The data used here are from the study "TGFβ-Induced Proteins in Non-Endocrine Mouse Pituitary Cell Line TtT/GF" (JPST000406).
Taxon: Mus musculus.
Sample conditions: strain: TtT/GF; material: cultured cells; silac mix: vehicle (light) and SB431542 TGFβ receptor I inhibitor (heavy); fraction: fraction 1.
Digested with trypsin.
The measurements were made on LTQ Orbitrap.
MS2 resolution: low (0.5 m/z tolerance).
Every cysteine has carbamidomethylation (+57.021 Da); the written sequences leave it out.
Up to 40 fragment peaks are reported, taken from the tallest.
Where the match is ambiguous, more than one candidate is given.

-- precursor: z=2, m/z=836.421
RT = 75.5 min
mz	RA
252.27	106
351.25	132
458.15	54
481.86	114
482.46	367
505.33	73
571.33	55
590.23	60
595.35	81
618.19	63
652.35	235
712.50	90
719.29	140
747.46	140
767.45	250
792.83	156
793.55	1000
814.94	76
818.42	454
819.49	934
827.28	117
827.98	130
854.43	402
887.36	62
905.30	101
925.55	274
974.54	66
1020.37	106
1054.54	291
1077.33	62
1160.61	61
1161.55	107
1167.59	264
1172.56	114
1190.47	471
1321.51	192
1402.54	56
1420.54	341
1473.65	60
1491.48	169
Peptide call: FDEILEASDGIMVAR[Label:13C(6)]
ID confidence: 99%
Molecular formula: C66[13C]6H116N18O25S; Intensity explained: 65%; Cleavages seen: 11 of 14; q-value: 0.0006; Protein match: Pyruvate kinase PKM (Pkm, P52480); Position in protein: 280-294; Observed mass: 1670.827 Da
Peak assignments:
mz,ion
252.27,y2
351.25,y3
482.46,y4
505.33,b4
590.23,a5
595.35,y5
618.19,b5
652.35,y6
719.29,a6
747.46,b6
767.45,y7
818.42,b7
827.28,precursor-H2O²⁺
854.43,y8
887.36,b8-H2O
905.30,b8
925.55,y9
1020.37,b9
1054.54,y10
1077.33,b10
1167.59,y11
1172.56,b11-H2O
1190.47,b11
1321.51,b12
1402.54,b13-H2O
1420.54,b13
1473.65,b14-H2O
1491.48,b14